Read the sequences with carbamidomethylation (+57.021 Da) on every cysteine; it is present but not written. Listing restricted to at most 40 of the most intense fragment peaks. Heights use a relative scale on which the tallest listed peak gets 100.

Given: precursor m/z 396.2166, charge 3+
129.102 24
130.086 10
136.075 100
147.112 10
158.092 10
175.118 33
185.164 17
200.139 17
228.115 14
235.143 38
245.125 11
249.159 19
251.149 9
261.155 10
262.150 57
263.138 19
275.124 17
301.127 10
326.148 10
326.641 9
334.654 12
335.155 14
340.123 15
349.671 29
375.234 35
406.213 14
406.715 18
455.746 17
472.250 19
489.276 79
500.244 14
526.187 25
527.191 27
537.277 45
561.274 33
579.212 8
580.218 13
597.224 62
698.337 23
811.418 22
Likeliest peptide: IYVIHHYNK
How sure: 0.99
Lower-ranked matches: nothing close
Modifications: none
Formula: C57H83N15O13
Precursor error: -1.3 ppm
Precursor neutral mass: 1185.628 Da
Stretches of unproven order: H6-Y7
Explained peaks:
129.102 24 y1-H2O
130.086 10 y1-NH3
136.075 100 immonium Y
147.112 10 y1
158.092 10 unassigned
175.118 33 unassigned
185.164 17 unassigned
200.139 17 unassigned
228.115 14 unassigned
235.143 38 unassigned
245.125 11 unassigned
249.159 19 a2
251.149 9 unassigned
261.155 10 y2
262.150 57 unassigned
263.138 19 unassigned
275.124 17 unassigned
301.127 10 unassigned
326.148 10 unassigned
326.641 9 unassigned
334.654 12 unassigned
335.155 14 unassigned
340.123 15 unassigned
349.671 29 y5(2+)
375.234 35 unassigned
406.213 14 y6(2+)
406.715 18 unassigned
455.746 17 y7(2+)
472.250 19 unassigned
489.276 79 unassigned
500.244 14 unassigned
526.187 25 unassigned
527.191 27 unassigned
537.277 45 y8(2+)
561.274 33 y4
579.212 8 unassigned
580.218 13 unassigned
597.224 62 unassigned
698.337 23 y5
811.418 22 y6
Apparently also in the isolation window: SDHGEAVNISR, charge 3, m/z 395.53; its peaks: y1 175.118, y2 262.150, b3 340.123, y3 375.234, y4 489.276, b5 526.187, b6 597.224

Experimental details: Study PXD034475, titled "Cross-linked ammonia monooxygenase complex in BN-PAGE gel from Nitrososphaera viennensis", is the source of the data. The material is from Nitrososphaera viennensis EN76. Recorded for this sample: strain: EN76; material: membrane protein complex (ammonia monooxygenase band); treatment: DSSO cross-linking; medium: freshwater medium with ammonium chloride and pyruvate, continuous culture; extract: DDM membrane extract, BN-PAGE band 7. The digestion used trypsin. Fragmentation: HCD; instrument: Q Exactive HF.